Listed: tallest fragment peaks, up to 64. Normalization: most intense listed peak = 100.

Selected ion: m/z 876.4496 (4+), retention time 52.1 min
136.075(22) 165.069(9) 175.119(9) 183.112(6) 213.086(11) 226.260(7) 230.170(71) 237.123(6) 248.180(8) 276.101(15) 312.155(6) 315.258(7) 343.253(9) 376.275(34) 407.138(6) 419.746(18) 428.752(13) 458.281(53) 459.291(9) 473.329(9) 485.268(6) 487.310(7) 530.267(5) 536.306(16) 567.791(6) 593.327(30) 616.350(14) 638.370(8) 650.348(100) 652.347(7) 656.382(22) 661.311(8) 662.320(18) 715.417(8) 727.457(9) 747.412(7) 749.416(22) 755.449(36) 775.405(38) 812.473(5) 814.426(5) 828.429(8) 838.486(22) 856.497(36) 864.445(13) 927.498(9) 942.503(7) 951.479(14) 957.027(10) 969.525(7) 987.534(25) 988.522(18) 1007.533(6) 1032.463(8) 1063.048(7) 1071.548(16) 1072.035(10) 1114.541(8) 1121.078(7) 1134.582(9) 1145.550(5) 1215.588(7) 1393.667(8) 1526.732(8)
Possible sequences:
* [+229.1629]-IDPTVTMM[+15.9949]QVEEK[+229.1629]PDVTYSDVGGC[+57.0215]K[+229.1629] (0.99)
Monoisotopic mass: 3501.7650 Da
Precursor mass error: +1.2 ppm
Explained intensity: 71%
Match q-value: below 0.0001
Species: Homo sapiens
Order not shown by the fragments: P3-T4, P14-V16
Fragment assignments:
376.275 → y1
536.306 → y2
593.327 → y3
650.348 → y4
749.416 → y5
864.445 → y6
951.479 → y7
1114.541 → y8
1215.588 → y9
1526.732 → y12
942.503 → y13++
1071.548 → y15++
1121.078 → y16++
343.253 → b1
458.281 → b2
656.382 → b4
755.449 → b5
856.497 → b6
987.534 → b7
1134.582 → b8
638.370 → b4-H2O
838.486 → b6-H2O
969.525 → b7-H2O
315.258 → a1
727.457 → a5
213.086 → DP internal
276.101 → M[+15.9949]Q internal
312.155 → PDV internal
407.138 → MM[+15.9949]Q internal
487.310 → EK[+229.1629] internal
530.267 → PTVTM internal
616.350 → EEK[+229.1629] internal
715.417 → VEEK[+229.1629] internal
136.075 → immonium Y
230.170 → intact tag

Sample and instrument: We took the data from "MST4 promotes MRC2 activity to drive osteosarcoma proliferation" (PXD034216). Source organism: Homo sapiens. Experimental condition: strain: SaOS-2; material: osteosarcoma cells; tmt mix: MST4 overexpression and empty vector control, three replicates each. The enzyme used for digestion was trypsin. MS/MS on Orbitrap Fusion, fragmentation by HCD.